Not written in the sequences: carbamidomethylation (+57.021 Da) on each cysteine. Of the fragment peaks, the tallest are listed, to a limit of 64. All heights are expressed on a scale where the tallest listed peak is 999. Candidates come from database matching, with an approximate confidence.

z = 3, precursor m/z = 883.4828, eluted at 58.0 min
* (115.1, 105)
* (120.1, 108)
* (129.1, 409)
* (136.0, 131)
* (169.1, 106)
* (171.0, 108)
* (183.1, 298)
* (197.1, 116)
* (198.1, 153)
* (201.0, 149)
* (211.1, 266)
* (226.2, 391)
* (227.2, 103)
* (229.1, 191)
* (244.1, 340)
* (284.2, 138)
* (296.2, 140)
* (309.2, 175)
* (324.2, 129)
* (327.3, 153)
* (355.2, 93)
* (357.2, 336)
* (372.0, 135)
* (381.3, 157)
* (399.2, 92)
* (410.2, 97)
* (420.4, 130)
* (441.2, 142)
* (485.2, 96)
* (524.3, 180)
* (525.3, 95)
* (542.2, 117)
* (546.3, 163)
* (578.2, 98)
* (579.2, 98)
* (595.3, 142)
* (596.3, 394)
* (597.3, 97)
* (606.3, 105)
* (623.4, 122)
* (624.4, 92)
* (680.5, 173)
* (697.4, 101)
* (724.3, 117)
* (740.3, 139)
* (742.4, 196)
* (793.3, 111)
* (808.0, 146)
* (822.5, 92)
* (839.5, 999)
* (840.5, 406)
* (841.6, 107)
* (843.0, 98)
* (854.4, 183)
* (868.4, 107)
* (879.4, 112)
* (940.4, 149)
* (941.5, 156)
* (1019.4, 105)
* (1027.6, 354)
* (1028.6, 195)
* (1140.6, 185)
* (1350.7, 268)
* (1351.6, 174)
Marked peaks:
- 129.1: y(1)-H2O
- 183.1: b(2)-H2O
- 201.0: b(2)
- 226.2: y(2)-H2O
- 244.1: y(2)
- 284.2: b(3)-H2O
- 355.2: y(3)-NH3
- 372.0: y(7)^2 or b(7)^2
- 381.3: b(4)-H2O
- 399.2: b(4)
- 420.4: y(8)^2
- 441.2: y(4)-H2O
- 546.3: y(5)
- 740.3: y(14)^2
- 742.4: y(7) or b(7)
- 839.5: y(8)
- 840.5: y(8) 13C
- 940.4: y(9)
- 1027.6: y(10)
- 1028.6: y(10) 13C
- 1140.6: y(11)
- 1350.7: y(13)
- 1351.6: y(13) 13C
Interpretation: ISTPQTNTVPMKPLISTPPVSSQPK
Chance of being right: 99%
Mods: none
Theoretical neutral mass: 2647.4255 Da
Bonds covered: 10 of 24
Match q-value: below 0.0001
Protein match: WW domain-containing adapter protein with coiled-coil (Wac, Q924H7)
Protein positions: 455-479
Species: Mus musculus
Stretches of unproven order: I1-S2, T3-P4, Q5-M11, P13-L14, P18-V20, S21-Q23, P24-K25

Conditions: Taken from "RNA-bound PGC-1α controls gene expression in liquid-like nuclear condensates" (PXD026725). organism=Mus musculus. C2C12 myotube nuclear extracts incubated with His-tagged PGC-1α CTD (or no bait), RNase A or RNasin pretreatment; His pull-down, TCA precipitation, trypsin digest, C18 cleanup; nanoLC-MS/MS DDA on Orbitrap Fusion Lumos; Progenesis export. Digestion protease: trypsin. Low-resolution MS/MS; allow 0.5 m/z on fragment masses.